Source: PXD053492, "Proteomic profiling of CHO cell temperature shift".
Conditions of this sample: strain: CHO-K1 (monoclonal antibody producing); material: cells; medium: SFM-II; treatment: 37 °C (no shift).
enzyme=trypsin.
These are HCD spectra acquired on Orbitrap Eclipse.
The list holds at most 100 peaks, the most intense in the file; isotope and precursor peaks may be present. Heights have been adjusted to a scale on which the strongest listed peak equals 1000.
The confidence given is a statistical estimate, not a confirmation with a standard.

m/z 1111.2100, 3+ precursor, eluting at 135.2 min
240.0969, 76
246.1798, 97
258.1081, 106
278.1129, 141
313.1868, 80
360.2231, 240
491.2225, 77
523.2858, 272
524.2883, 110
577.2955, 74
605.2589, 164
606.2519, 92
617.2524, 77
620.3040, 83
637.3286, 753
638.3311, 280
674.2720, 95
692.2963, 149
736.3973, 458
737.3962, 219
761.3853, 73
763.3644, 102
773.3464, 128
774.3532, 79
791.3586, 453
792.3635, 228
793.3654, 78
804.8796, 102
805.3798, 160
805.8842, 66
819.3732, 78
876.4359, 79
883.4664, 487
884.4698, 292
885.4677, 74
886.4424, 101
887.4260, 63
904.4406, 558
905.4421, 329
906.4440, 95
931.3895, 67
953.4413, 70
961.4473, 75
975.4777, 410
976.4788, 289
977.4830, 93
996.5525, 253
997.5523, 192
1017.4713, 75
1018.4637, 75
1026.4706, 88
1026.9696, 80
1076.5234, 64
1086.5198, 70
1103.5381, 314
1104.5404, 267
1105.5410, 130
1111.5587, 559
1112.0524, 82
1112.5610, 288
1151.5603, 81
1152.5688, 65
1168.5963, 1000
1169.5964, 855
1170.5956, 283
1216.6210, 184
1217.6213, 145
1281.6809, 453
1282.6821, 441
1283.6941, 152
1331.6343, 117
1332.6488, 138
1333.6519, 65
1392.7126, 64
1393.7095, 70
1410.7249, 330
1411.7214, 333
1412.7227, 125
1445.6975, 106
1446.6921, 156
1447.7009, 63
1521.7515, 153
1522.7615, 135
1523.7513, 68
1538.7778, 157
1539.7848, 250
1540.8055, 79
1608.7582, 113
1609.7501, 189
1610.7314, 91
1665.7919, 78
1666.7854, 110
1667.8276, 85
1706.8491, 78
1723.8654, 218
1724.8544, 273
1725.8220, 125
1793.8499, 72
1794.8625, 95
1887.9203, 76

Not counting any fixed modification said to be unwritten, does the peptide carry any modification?
No, there is none to report.

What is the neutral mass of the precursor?
The value is 3330.608 Da, the product of (m/z − 1.00728) and 3.

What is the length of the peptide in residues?
Residues: 29.

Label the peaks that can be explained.
* 246.18 = y_2+ +VK
* 360.22 = y_3+ +N
* 523.29 = y_4+ +Y
* 637.33 = y_5+ +N
* 736.40 = y_6+ +V
* 883.47 = y_7+ +F
* 996.55 = y_8+ +L
* 1168.60 = y_10+ +GD
* 1281.68 = y_11+ +L
* 1410.72 = y_12+ +E
* 1538.78 = y_13+ +Q
* 1723.87 = y_15+ +GQ
* 605.26 = b_5+
* 692.30 = b_6+ +S
* 791.36 = b_7+ +V
* 904.44 = b_8+ +L
* 975.48 = b_9+ +A
* 1103.54 = b_10+ +Q
* 1216.62 = b_11+ +L
* 1331.63 = b_12+ +D
* 1445.70 = b_13+ +N
* 1608.76 = b_14+ +Y
* 804.88 = b_14++
* 1665.79 = b_15+ +G
* 1793.85 = b_16+ +Q
* 961.45 = b_17++ +Q
* 620.30 = y_5-NH3+
* 1151.56 = y_10-NH3+
* 1392.71 = y_12-H2O+
* 1393.71 = y_12-NH3+
* 1521.75 = y_13-NH3+
* 761.39 = y_13-NH3++
* 1706.85 = y_15-NH3+
* 674.27 = b_6-H2O+
* 773.35 = b_7-H2O+
* 886.44 = b_8-H2O+
* 887.43 = b_8-NH3+
* 1086.52 = b_10-NH3+
* 763.36 = a_7+
* 240.10 = internal-QE-H2O
* 258.11 = internal-QE
* 278.11 = internal-NY
* 313.19 = internal-LAQ
* 491.22 = internal-VNYN
* 524.29 = y_4+ isotope
* 638.33 = y_5+ isotope
* 737.40 = y_6+ isotope
* 774.35 = b_7-H2O+ isotope
* 792.36 = b_7+ isotope
* 793.37 = b_7+ 2nd isotope
* 805.38 = b_14++ isotope
* 805.88 = b_14++ 2nd isotope
* 884.47 = y_7+ isotope
* 885.47 = y_7+ 2nd isotope
* 905.44 = b_8+ isotope
* 906.44 = b_8+ 2nd isotope
* 976.48 = b_9+ isotope
* 977.48 = b_9+ 2nd isotope
* 997.55 = y_8+ isotope
* 1104.54 = b_10+ isotope
* 1105.54 = b_10+ 2nd isotope
* 1152.57 = y_10-NH3+ isotope
* 1169.60 = y_10+ isotope
* 1170.60 = y_10+ 2nd isotope
* 1217.62 = b_11+ isotope
* 1282.68 = y_11+ isotope
* 1283.69 = y_11+ 2nd isotope
* 1332.65 = b_12+ isotope
* 1333.65 = b_12+ 2nd isotope
* 1411.72 = y_12+ isotope
* 1412.72 = y_12+ 2nd isotope
* 1446.69 = b_13+ isotope
* 1447.70 = b_13+ 2nd isotope
* 1522.76 = y_13-NH3+ isotope
* 1539.78 = y_13+ isotope
* 1609.75 = b_14+ isotope
* 1666.79 = b_15+ isotope
* 1724.85 = y_15+ isotope
* 1794.86 = b_16+ isotope

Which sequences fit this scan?
KSEMESVLAQLDNYGQQELGDLFVNYNVK [99%]

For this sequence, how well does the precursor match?
The computed m/z is 1111.2099; the error is therefore +0.1 ppm.